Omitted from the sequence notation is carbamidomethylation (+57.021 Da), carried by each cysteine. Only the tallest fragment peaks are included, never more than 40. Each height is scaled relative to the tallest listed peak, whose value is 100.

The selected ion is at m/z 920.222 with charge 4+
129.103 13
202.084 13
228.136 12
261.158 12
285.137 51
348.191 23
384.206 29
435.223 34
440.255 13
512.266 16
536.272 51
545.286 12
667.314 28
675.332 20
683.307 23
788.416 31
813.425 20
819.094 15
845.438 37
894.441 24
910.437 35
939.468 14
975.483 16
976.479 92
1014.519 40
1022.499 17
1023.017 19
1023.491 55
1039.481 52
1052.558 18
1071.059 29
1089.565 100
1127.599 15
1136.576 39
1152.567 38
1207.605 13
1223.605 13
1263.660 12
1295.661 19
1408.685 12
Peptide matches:
- FHVQYLGMLPVDKPVGMDILNSAIENLM(+15.99)TSSNK [0.98]
Chemical formula: C162H261N41O50S3; Matched intensity: 75%; Bonds covered: 20 of 32; Organism: Homo sapiens; Residues whose order the peaks leave open: F1-H2, P10-D18, N21-S22, N26-L27, N32-K33
Labelled peaks: {"129.103": "y1-H2O", "202.084": "int NS", "228.136": "int VQ", "261.158": "y2", "285.137": "b2", "348.191": "y3", "384.206": "b3", "435.223": "y4", "440.255": "int PVDK", "512.266": "b4", "536.272": "y5", "545.286": "b9^2+", "675.332": "b5", "683.307": "y6", "788.416": "b6", "819.094": "b22^3+", "845.438": "b7", "910.437": "y8", "975.483": "y9-CH4SO", "976.479": "b8", "1014.519": "b18^2+", "1039.481": "y9", "1071.059": "b19^2+", "1089.565": "b9", "1127.599": "b20^2+", "1152.567": "y10", "1223.605": "y11", "1263.660": "b23^2+"}

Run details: Sample source (organism): Homo sapiens. Enzymatic digestion was performed using trypsin. Precursors were fragmented using HCD.